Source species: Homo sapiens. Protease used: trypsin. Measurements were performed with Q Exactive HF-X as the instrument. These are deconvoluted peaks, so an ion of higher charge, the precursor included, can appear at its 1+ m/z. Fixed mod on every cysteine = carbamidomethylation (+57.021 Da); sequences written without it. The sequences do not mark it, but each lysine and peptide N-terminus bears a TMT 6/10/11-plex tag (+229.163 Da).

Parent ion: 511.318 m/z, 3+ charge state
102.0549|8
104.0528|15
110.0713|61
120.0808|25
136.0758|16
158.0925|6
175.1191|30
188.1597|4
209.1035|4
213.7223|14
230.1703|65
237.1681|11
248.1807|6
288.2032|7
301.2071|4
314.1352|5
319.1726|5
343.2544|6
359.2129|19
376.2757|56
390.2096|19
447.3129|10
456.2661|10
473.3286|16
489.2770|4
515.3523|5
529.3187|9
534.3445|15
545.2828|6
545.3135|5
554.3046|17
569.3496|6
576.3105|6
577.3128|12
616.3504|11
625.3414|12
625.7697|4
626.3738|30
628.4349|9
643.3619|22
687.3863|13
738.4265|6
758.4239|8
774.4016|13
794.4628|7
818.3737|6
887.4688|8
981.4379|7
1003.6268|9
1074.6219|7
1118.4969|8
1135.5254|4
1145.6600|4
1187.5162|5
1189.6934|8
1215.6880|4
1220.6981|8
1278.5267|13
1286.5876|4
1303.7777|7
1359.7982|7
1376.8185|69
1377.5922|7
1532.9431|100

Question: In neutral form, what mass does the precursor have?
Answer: Evaluating 3 × (m/z − 1.00728) gives 1530.932 Da.

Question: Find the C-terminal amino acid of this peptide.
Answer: R = arginine.

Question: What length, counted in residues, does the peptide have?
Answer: A total of 9 residues.

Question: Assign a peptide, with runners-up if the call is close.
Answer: LGENMILKR (confidence 0.99)

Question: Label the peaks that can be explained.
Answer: 102.0549 immonium E, 104.0528 immonium M, 158.0925 y(1)-NH3, 175.1191 y(1), 230.1703 tag ion, 343.2544 b(1), 515.3523 y(2)-NH3, 529.3187 b(3), 628.4349 y(3)-NH3, 643.3619 b(4), 774.4016 b(5), 1003.6268 y(6), 1189.6934 y(8)

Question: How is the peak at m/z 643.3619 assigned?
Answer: The identity of the m/z 643.3619 peak is b(4): the first 4 residues (LGEN), charge 1+.

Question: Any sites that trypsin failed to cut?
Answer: Count: 1. Location: after K8.